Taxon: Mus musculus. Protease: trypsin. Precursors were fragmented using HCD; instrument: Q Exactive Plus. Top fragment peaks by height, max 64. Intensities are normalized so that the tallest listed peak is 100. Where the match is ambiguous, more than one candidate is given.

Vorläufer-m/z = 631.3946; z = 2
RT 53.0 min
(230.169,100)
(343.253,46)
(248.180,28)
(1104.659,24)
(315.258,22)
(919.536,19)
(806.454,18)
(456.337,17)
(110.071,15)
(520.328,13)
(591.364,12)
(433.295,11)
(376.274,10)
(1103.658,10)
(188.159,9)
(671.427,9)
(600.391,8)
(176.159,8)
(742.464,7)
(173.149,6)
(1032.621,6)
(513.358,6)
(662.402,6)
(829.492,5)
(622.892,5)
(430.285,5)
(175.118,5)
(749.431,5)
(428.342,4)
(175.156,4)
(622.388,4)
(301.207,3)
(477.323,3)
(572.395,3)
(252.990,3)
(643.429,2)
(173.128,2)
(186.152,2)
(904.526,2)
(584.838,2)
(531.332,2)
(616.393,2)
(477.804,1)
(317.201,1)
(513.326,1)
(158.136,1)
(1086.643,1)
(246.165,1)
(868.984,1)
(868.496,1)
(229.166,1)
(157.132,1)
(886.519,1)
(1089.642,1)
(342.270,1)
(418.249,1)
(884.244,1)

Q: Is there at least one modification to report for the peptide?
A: Yes. On the peptide: a TMT 6/10/11-plex tag on the N-terminus and a TMT 6/10/11-plex tag on K9.

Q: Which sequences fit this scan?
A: (tmt)-LLGSAASGK(tmt)
Confidence: confident

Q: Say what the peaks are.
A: {"tag ion": 230.169, "a1+": 315.258, "b1+": 343.253, "y1+": 376.274, "a2+": 428.342, "y2+": 433.295, "b2+": 456.337, "b3+": 513.358, "y3+": 520.328, "a4+": 572.395, "y4+": 591.364, "b4+": 600.391, "p-H2O++": 622.388, "p-H2O++ M+1": 622.892, "a5+": 643.429, "y5+": 662.402, "b5+": 671.427, "b6+": 742.464, "y6+": 749.431, "y7+": 806.454, "b7+": 829.492, "b8+": 886.519, "y8+": 919.536}

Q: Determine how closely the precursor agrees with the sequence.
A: Referenced to the computed m/z of 631.3976, the error is -4.8 ppm.

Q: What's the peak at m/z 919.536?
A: m/z 919.536 represents y8+, namely the last 8 residues (LGSAASGK), charge 1+.